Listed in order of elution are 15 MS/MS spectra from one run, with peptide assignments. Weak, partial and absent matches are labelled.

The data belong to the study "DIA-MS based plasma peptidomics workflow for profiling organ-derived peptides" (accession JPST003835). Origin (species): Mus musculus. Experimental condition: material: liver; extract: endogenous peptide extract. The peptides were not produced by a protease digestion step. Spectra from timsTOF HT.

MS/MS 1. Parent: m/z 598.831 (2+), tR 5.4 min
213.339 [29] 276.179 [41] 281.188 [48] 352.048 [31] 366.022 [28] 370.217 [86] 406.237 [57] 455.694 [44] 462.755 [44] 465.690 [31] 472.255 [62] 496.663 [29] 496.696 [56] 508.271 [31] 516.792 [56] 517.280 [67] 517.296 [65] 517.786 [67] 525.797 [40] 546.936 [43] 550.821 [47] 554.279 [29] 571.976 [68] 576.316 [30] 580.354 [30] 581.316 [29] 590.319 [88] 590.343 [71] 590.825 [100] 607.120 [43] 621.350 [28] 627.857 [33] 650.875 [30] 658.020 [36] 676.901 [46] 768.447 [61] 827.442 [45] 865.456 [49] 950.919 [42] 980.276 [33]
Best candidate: VNRPINGNGKQ
ID confidence: 0.90
Explained intensity: 37% | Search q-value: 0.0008
Peaks accounted for:
* 827.442 = y8
* 370.217 = b3
* 580.354 = b5
* 865.456 = b8
* 525.797 = b10^2+
* 516.792 = b10-18^2+
* 517.280 = b10-17^2+
* 590.319 = precursor-17^2+
* 517.296 = b10-18^2+ 13C
* 517.786 = b10-17^2+ 13C
* 590.825 = precursor-17^2+ 13C

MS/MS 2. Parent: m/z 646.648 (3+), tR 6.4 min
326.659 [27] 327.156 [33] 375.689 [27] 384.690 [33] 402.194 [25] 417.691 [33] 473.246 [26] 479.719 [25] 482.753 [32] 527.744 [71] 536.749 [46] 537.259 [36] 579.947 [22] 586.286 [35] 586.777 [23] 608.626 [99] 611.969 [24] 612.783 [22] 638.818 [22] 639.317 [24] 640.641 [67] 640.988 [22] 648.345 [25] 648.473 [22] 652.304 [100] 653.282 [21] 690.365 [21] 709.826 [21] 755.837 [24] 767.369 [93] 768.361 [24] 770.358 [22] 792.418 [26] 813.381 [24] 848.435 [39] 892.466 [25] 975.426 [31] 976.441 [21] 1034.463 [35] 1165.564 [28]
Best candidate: SPKGSEGSGTSPVPDKSHSP
ID confidence: 0.90
Explained intensity: 46% | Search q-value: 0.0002
Peaks accounted for:
* 767.369 = y7
* 813.381 = y17^2+
* 586.286 = b6
* 975.426 = b11
* 536.749 = b12^2+
* 652.304 = y6-18
* 653.282 = y6-17
* 326.659 = y6-18^2+
* 848.435 = y8-18
* 473.246 = y9-18^2+
* 639.317 = y13-18^2+
* 479.719 = b11-17^2+
* 527.744 = b12-18^2+
* 640.641 = precursor-18^3+

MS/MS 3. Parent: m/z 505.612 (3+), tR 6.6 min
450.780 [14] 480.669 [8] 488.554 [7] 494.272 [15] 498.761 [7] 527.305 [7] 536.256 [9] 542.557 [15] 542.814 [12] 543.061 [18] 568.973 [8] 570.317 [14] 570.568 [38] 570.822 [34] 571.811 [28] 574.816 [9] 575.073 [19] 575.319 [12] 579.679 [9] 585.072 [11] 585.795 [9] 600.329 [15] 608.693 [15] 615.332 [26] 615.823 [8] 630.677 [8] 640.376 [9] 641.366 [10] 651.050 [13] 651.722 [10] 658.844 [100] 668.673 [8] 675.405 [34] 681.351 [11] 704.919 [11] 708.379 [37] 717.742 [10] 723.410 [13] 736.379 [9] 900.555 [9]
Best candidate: VVSSPDKDRGEVVK
ID confidence: 0.90
Explained intensity: 30% | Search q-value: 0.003
Peaks accounted for:
* 571.811 = y10^2+
* 615.332 = y11^2+
* 658.844 = y12^2+
* 708.379 = y13^2+
* 585.795 = b11^2+

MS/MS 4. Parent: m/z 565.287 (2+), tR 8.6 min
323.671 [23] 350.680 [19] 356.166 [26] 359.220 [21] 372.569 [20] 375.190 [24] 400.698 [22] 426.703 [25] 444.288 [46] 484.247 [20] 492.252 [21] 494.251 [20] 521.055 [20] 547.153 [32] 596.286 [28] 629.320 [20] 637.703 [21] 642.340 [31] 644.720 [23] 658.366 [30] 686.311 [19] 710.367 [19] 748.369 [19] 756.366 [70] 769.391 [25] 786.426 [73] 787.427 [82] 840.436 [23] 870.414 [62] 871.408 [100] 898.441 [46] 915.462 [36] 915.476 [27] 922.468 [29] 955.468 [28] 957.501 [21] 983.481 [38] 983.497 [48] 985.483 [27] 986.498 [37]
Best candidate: (+42.01)-TAEQRQNLQ
ID confidence: 0.99
Explained intensity: 36% | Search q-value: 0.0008
Peaks accounted for:
* 658.366 = y5
* 786.426 = y6
* 915.462 = y7
* 986.498 = y8
* 756.366 = b6
* 870.414 = b7
* 983.497 = b8
* 492.252 = b8^2+
* 769.391 = y6-17
* 898.441 = y7-17
* 426.703 = b7-18^2+

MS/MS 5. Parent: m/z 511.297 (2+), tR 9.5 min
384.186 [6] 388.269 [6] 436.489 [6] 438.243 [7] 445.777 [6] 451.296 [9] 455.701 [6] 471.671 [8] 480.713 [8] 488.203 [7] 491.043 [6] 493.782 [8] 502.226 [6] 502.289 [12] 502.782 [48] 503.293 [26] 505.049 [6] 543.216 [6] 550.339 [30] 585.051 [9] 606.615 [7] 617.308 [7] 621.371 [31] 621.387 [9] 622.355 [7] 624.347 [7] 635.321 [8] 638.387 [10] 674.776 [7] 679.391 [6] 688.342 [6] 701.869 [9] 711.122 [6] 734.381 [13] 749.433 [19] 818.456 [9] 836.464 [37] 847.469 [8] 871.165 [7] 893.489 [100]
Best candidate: KGSQAYVLR
ID confidence: 0.99
Explained intensity: 62% | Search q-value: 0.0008
Peaks accounted for:
* 550.339 = y4
* 621.371 = y5
* 749.433 = y6
* 836.464 = y7
* 893.489 = y8
* 635.321 = b6
* 734.381 = b7
* 847.469 = b8
* 818.456 = y7-18
* 438.243 = y8-18^2+
* 384.186 = b4-17
* 617.308 = b6-18
* 502.289 = precursor-18^2+
* 502.782 = precursor-17^2+

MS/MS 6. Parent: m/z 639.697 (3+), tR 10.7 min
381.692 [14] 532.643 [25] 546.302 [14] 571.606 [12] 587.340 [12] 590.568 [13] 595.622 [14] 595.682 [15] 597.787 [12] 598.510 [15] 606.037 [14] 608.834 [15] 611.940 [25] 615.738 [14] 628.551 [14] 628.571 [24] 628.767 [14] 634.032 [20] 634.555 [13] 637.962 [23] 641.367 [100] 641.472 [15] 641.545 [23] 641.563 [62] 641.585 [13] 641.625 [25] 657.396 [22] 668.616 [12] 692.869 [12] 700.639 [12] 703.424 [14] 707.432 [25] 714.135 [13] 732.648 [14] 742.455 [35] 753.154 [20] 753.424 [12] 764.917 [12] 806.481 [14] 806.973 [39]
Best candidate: TGFQAVTGKRAQLRAKAN
ID confidence: 0.60
Runners-up: anything else, probability 0.40
Peaks accounted for:
* 657.396 = y12^2+
* 742.455 = y14^2+
* 806.481 = y15^2+
* 634.032 = precursor-17^3+

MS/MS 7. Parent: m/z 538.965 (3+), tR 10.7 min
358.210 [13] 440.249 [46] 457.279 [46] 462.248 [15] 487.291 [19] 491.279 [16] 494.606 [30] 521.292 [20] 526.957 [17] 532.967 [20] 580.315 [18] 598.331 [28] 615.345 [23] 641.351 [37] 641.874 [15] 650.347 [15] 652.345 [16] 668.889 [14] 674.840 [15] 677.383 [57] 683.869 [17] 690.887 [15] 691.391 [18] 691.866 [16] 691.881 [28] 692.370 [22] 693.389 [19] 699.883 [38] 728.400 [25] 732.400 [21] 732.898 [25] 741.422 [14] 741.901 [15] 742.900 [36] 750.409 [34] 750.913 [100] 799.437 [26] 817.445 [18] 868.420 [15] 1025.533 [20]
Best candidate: QTKVPETTQKASVTP
ID confidence: 0.90
Explained intensity: 29% | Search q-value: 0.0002
Peaks accounted for:
* 693.389 = y13^2+
* 358.210 = b3
* 457.279 = b4
* 650.347 = b12^2+
* 699.883 = b13^2+
* 750.409 = b14^2+
* 440.249 = b4-17
* 641.351 = b12-18^2+
* 690.887 = b13-18^2+
* 741.901 = b14-17^2+
* 691.391 = b13-18^2+ 13C

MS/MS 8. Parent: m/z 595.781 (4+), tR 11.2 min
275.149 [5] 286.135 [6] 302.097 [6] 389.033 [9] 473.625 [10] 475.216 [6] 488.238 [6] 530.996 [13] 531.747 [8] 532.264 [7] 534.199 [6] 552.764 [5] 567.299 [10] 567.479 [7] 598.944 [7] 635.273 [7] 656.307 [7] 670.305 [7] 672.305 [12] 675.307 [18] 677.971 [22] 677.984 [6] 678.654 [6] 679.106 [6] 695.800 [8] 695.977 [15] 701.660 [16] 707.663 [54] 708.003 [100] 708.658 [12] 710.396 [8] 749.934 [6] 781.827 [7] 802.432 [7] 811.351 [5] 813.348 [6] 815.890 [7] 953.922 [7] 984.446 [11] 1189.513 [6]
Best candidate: MKPGGENSRDYPDMAKEAGQKA
ID confidence: 0.90
Explained intensity: 44% | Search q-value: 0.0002
Peaks accounted for:
* 802.432 = y8
* 475.216 = y13^3+
* 656.307 = y18^3+
* 675.307 = y19^3+
* 707.663 = y20^3+
* 530.996 = y20^4+
* 953.922 = b17^2+
* 708.003 = y20^3+ 13C

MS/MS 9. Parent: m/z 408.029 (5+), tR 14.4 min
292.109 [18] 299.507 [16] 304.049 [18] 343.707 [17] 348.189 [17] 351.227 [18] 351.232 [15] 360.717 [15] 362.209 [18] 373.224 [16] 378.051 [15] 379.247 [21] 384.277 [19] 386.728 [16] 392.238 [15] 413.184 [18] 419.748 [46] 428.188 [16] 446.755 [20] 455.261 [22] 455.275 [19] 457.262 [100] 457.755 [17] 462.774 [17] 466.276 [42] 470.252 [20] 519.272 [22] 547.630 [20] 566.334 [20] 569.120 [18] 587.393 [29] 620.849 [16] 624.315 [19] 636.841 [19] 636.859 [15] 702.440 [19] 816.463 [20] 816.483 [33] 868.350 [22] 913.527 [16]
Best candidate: AQVHLKSPFDPDNKRVKG
ID confidence: 0.90
Explained intensity: 30% | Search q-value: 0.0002
Peaks accounted for:
* 587.393 = y5
* 351.227 = y6^2+
* 816.463 = y7
* 913.527 = y8
* 457.262 = y8^2+
* 636.841 = y11^2+
* 379.247 = internal-HLK
* 466.276 = internal-HLKS

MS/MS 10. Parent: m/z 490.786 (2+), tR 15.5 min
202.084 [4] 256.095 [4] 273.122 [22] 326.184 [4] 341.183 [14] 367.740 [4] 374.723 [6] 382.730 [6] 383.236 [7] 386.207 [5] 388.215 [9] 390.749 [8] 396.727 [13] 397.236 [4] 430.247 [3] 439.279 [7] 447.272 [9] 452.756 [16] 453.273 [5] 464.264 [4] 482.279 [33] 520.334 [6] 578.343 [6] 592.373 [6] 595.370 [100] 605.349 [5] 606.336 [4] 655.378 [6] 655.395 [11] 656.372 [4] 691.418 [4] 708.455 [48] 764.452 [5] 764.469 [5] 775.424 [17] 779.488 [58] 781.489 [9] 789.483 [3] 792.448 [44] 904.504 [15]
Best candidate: SNAILRHLG
ID confidence: 0.99
Explained intensity: 74% | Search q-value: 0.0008
Peaks accounted for:
* 326.184 = y3
* 482.279 = y4
* 595.370 = y5
* 708.455 = y6
* 779.488 = y7
* 447.272 = y8^2+
* 202.084 = b2
* 273.122 = b3
* 386.207 = b4
* 655.395 = b6
* 792.448 = b7
* 396.727 = b7^2+
* 453.273 = b8^2+
* 578.343 = y5-17
* 691.418 = y6-17
* 256.095 = b3-17
* 775.424 = b7-17
* 388.215 = b7-17^2+
* 764.452 = a7

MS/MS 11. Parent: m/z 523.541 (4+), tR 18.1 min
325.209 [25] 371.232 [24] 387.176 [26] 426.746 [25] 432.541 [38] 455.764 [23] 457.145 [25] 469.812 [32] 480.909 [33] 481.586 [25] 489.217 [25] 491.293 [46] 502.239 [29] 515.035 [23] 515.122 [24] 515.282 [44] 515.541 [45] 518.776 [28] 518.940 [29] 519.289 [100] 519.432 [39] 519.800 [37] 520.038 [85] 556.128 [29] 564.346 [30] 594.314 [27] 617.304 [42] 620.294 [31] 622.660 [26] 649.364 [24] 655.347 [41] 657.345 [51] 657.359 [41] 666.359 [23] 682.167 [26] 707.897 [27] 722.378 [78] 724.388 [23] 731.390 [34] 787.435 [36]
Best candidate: KEIEKKLEEEGEQFVKK
ID confidence: 0.60
Runners-up: anything else, probability 0.40
Peaks accounted for:
* 325.209 = y5^2+
* 371.232 = b3
* 657.345 = b11^2+
* 481.586 = b12^3+
* 787.435 = y13-18^2+
* 491.293 = b8-17^2+
* 519.289 = precursor-17^4+

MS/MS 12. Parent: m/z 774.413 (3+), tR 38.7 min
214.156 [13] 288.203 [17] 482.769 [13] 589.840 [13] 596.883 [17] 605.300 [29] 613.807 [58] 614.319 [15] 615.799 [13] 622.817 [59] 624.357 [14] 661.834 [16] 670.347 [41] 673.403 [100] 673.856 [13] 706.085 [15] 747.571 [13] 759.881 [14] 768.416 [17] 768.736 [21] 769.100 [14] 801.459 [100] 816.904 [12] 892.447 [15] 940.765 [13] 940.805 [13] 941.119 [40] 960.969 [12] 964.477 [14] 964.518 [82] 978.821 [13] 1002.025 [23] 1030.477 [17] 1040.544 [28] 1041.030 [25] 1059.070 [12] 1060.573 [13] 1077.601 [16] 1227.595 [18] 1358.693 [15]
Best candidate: QLPKFEDGDLTLYQSNAILR
ID confidence: 0.90
Explained intensity: 63% | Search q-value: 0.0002
Peaks accounted for:
* 288.203 = y2
* 673.403 = y6
* 801.459 = y7
* 964.518 = y8
* 482.769 = y8^2+
* 1077.601 = y9
* 589.840 = y10^2+
* 1040.544 = y18^2+
* 1030.477 = b9
* 622.817 = b11^2+
* 960.969 = b17^2+
* 1060.573 = y9-17
* 1227.595 = b11-17
* 613.807 = b11-18^2+
* 670.347 = b12-18^2+
* 214.156 = a2
* 768.416 = precursor-18^3+
* 768.736 = precursor-17^3+

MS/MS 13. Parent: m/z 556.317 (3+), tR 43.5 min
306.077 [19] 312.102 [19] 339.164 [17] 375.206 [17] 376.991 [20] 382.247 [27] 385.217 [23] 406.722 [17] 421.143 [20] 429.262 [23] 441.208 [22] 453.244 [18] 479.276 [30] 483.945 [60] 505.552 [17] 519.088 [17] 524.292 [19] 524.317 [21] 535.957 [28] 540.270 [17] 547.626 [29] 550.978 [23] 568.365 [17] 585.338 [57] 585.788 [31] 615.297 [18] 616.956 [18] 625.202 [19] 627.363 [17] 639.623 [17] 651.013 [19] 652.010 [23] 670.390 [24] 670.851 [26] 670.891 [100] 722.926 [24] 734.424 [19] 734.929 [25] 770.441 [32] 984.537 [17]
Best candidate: GAAQGIGKAFAEALLLH
ID confidence: 0.90
Explained intensity: 17% | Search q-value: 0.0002
Peaks accounted for:
* 382.247 = y3
* 984.537 = y9
* 585.338 = y11^2+
* 670.390 = y13^2+
* 734.424 = y14^2+
* 734.929 = y14^2+ 13C

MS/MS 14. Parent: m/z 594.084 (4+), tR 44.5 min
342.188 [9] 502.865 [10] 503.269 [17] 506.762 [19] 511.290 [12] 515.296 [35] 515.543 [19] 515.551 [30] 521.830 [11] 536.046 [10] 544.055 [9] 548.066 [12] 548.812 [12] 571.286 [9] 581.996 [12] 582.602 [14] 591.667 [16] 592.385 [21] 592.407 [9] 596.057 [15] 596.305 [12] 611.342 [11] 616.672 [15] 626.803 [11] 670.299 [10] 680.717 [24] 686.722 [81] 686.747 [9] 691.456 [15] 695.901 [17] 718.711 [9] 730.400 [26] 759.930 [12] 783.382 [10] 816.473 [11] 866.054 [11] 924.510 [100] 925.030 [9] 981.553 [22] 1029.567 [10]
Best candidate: AIMPISELQGRWATQVFKGLK
ID confidence: 0.90
Explained intensity: 55% | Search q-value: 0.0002
Peaks accounted for:
* 592.385 = y5
* 691.456 = y6
* 695.901 = y12^2+
* 759.930 = y13^2+
* 816.473 = y14^2+
* 924.510 = y16^2+
* 616.672 = y16^3+
* 1029.567 = y18^2+
* 686.722 = y18^3+
* 515.296 = y18^4+
* 730.400 = y19^3+
* 342.188 = internal-QGR
* 515.543 = y18^4+ 13C
* 515.551 = y18^4+ 13C

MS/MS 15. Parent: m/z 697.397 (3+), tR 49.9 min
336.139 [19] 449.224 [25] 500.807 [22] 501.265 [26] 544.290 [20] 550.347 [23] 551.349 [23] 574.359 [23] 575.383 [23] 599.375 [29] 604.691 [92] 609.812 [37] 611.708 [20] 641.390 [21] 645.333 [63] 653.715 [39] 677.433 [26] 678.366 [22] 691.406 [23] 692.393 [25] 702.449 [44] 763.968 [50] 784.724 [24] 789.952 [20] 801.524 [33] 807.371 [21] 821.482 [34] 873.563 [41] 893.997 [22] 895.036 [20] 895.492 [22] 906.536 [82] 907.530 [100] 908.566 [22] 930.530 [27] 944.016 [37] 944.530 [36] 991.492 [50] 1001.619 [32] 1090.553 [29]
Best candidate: MFGIDKDAIVQAVKGLVTKG
ID confidence: 0.99
Explained intensity: 55% | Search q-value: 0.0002
Peaks accounted for:
* 574.359 = y6
* 702.449 = y7
* 801.524 = y8
* 500.807 = y10^2+
* 550.347 = y11^2+
* 763.968 = y15^2+
* 821.482 = y16^2+
* 906.536 = y18^2+
* 604.691 = y18^3+
* 653.715 = y19^3+
* 336.139 = b3
* 449.224 = b4
* 807.371 = b7
* 991.492 = b9
* 1090.553 = b10
* 609.812 = b11^2+
* 645.333 = b12^2+
* 944.016 = b18^2+
* 691.406 = y14-17^2+